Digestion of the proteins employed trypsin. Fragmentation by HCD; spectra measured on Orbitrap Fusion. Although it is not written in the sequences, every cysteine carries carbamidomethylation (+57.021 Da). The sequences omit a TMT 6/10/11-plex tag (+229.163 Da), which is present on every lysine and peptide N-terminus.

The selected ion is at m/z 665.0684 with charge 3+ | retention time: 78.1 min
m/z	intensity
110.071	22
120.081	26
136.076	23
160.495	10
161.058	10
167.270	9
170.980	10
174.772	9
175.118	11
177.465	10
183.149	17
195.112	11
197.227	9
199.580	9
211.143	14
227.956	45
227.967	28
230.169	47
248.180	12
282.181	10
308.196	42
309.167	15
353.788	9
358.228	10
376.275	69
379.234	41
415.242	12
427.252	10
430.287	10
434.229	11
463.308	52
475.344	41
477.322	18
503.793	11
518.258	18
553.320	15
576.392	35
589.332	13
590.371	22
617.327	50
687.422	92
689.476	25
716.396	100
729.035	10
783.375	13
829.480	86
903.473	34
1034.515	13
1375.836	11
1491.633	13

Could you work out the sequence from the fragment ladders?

Charge 3+ and m/z 665.0684 put the neutral mass of the precursor at 1992.183 Da.

y series, read from the C-terminus, beginning at water plus a proton (19.018):
y1 376.275: +357.257 = K(+229.16)
y2 475.344: +99.069 = V
y3 590.371: +115.027 = D
y4 687.422: +97.051 = P
End of the y ladder to MH+: 1305.77 = an unassigned stretch

Starting from a proton (1.007), the b series reads from the N-terminus:
b1 358.228: +357.221 = Q with the terminal +229.16
b2 518.258: +160.030 = C(+57.02)
b3 617.327: +99.069 = V
b4 716.396: +99.069 = V
b5 829.480: +113.084 = L/I

Joining the ladders at b 829.480 and y 687.422: 477.30 = an unassigned stretch

These singly charged ions give only part of the sequence: QCVVL(477.30 Da)PDVK. I and L are not distinguished.

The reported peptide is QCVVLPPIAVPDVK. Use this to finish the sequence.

- PPIAV: calculated 477.295, observed 477.30
The whole peptide comes to 1992.185 Da, against 1992.183 measured.

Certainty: firm
Marked peaks: 183.149 [LP-CO internal] | 195.112 [PP internal] | 211.143 [LP internal] | 230.169 [whole tag] | 282.181 [PIA internal] | 308.196 [LPP internal] | 358.228 [b1] | 376.275 [y1] | 379.234 [PPIA internal] | 475.344 [y2] | 518.258 [b2] | 589.332 [a3] | 590.371 [y3] | 617.327 [b3] | 687.422 [y4] | 716.396 [b4] | 829.480 [b5]